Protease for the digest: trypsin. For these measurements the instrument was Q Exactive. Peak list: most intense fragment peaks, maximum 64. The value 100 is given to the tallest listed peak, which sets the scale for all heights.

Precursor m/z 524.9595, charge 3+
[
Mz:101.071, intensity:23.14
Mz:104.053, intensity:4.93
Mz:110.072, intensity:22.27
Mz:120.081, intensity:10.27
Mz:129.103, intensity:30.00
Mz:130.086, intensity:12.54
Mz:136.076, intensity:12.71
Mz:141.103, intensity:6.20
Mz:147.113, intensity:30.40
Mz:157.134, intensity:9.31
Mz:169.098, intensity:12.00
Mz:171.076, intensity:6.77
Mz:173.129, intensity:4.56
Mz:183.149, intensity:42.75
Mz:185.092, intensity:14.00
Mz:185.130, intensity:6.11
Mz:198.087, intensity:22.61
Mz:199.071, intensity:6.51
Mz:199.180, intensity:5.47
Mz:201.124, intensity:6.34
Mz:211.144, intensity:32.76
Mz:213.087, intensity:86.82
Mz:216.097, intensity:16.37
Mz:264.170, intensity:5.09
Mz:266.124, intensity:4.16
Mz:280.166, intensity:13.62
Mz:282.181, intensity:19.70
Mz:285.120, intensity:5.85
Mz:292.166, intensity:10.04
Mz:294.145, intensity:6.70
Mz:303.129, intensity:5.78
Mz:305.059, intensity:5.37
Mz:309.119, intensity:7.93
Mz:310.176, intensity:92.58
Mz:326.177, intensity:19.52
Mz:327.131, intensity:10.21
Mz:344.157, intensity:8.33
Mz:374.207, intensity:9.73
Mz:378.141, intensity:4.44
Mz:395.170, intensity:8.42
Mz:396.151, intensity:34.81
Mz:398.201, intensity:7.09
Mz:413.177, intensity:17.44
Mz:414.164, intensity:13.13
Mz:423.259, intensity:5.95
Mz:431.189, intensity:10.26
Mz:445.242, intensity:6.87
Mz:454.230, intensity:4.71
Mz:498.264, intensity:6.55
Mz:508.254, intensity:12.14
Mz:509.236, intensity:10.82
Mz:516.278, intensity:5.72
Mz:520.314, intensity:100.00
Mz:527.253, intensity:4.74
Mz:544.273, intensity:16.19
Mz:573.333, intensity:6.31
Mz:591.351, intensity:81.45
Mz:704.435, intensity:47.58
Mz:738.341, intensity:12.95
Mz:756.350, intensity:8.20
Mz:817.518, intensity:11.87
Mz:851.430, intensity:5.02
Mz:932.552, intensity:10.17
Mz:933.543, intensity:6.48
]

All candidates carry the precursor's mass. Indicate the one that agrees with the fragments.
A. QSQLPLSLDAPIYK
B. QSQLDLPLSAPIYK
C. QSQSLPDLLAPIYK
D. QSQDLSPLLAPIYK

C (QSQSLPDLLAPIYK). Matched fragment ions of the b and y series: 7 for A, 7 for B, 13 for C and 10 for D.

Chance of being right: 99%
Labelled peaks:
| m/z | ion |
|---|---|
| 147.113 | y1 +K |
| 310.176 | y2 +Y |
| 423.259 | y3 +I |
| 520.314 | y4 +P |
| 591.351 | y5 +A |
| 704.435 | y6 +L |
| 817.518 | y7 +L |
| 932.552 | y8 +D |
| 216.097 | b2 +QS |
| 344.157 | b3 +Q |
| 431.189 | b4 +S |
| 544.273 | b5 +L |
| 756.350 | b7 +PD |
| 129.103 | y1-H2O |
| 130.086 | y1-NH3 |
| 292.166 | y2-H2O |
| 198.087 | b2-H2O |
| 199.071 | b2-NH3 |
| 327.131 | b3-NH3 |
| 413.177 | b4-H2O |
| 414.164 | b4-NH3 |
| 738.341 | b7-H2O |
| 851.430 | b8-H2O |
| 101.071 | a1 |
| 516.278 | a5 |
| 141.103 | internal-AP-CO |
| 157.134 | internal-LA-CO |
| 169.098 | internal-AP |
| 173.129 | internal-SL-CO |
| 183.149 | internal-LP-CO |
| 185.092 | internal-PD-CO |
| 185.130 | internal-LA |
| 201.124 | internal-SL |
| 211.144 | internal-LP |
| 213.087 | internal-PD |
| 282.181 | internal-LAP |
| 285.120 | internal-SQS-H2O |
| 303.129 | internal-SQS |
| 374.207 | internal-PIY |
| 445.242 | internal-APIY |
| 136.076 | imm(Y) |